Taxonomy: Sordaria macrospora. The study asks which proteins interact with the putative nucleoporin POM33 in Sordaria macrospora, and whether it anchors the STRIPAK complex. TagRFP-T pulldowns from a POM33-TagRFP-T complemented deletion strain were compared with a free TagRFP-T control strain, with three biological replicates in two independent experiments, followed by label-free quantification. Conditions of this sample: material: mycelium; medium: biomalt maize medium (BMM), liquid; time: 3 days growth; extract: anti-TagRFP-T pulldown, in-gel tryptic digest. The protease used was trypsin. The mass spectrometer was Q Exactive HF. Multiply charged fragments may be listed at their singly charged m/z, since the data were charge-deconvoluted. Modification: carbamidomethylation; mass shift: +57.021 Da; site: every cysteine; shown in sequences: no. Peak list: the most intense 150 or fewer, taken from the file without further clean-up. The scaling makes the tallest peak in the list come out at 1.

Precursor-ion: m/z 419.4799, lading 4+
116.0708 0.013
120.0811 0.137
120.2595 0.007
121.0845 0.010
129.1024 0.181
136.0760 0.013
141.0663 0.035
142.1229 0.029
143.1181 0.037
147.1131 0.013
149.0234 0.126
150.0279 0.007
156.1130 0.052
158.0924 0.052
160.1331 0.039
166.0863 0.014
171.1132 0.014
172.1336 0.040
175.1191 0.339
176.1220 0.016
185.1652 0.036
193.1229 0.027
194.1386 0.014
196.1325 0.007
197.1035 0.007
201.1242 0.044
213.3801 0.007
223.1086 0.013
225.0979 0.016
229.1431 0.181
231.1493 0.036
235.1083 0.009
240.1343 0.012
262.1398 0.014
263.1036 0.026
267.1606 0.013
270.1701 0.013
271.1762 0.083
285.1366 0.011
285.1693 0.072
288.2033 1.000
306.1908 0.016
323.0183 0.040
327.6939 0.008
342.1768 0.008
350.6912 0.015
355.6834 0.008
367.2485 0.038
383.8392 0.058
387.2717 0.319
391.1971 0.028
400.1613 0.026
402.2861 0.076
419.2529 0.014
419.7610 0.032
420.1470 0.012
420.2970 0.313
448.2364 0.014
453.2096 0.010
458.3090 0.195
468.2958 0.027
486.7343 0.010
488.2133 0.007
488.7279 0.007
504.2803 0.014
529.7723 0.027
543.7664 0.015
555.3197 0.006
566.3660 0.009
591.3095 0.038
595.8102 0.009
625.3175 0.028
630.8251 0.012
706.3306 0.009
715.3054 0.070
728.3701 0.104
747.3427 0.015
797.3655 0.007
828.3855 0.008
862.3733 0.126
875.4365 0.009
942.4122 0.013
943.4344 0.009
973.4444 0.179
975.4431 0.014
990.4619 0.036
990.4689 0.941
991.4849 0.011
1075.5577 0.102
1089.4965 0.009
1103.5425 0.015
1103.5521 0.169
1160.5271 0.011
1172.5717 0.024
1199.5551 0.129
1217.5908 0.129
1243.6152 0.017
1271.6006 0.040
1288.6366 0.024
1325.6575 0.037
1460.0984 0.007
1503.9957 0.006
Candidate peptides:
- KFDISHFDLNAVIR: 99%
Monoisotopic mass: 1673.8889 Da
Share of listed intensity explained: 64%
Bond coverage: 12 of 13
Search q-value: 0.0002
Source protein: Transmembrane protein UsgS (SMACR_03523, A0A8S9A2Y1)
Organism: Sordaria macrospora
Observed mass: 1673.890 Da
Interpreted peaks:
* 288.20 = y_2+
* 990.47 = b_8+
* 175.12 = y_1+
* 387.27 = y_3+
* 458.31 = y_4+
* 973.44 = b_8-NH3+
* 1103.55 = b_9+
* 120.08 = immonium F
* 1217.59 = b_10+
* 728.37 = b_6+
* 1075.56 = a_9+
* 271.18 = y_2-NH3+
* 158.09 = y_1-NH3+
* 201.12 = int. IS
* 1271.60 = b_11-NH3+
* 591.31 = b_5+
* 143.12 = int. AV-CO
* 391.20 = b_3+
* 400.16 = int. HFD
* 263.10 = int. FD
* 1288.64 = b_11+
* 176.12 = y_1+ iso1
* 225.10 = int. SH
* 543.77 = b_9-NH3++
* 350.69 = y_12++++
* 504.28 = b_4+
* 194.14 = y_3++
* 171.11 = int. AV
* 285.14 = int. HF
* 121.08 = immonium F iso1
* 453.21 = int. DISH
* 486.73 = b_8-H2O++
* 875.44 = b_7+
* 235.11 = int. FD-CO
* 355.68 = b_6-H2O++
* 197.10 = int. SH-CO
* 555.32 = y_5-NH3+